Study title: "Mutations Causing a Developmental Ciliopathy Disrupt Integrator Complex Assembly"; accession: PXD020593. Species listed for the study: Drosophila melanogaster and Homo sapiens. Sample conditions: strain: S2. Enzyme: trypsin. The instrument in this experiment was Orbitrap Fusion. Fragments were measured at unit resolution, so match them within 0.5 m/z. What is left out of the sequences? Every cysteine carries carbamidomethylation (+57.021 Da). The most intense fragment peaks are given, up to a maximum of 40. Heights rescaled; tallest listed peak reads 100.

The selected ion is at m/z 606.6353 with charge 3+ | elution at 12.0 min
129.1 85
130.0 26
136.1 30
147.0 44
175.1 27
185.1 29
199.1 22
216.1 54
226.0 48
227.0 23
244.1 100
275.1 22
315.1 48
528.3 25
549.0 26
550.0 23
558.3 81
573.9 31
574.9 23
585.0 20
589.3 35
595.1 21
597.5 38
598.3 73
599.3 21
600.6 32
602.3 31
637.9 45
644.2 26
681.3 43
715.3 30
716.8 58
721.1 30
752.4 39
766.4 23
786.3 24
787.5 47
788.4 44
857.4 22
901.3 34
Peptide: NEAAASAGSSADAAAANIKK 0.99
Cleavages seen: 12 of 19 | Source protein: BcDNA.LD23634 (BcDNA.LD23634, Q9V3Y5) | Location: 858-877 | Protein's organism: Drosophila melanogaster | Precursor neutral mass: 1816.884 Da | Stretches of unproven order: N1-E2, S9-A11, A14-I18
Labelled peaks:
* 129.1 = y1-H2O
* 147.0 = y1
* 216.1 = a2
* 226.0 = b2-H2O
* 244.1 = b2
* 275.1 = y2
* 315.1 = b3
* 573.9 = y12^2
* 600.6 = precursor-H2O^3
* 602.3 = y13^2
* 637.9 = y14^2
* 644.2 = y6 or a8
* 681.3 = y15^2
* 715.3 = y7
* 716.8 = y16^2
* 752.4 = y17^2
* 786.3 = y8
* 901.3 = y9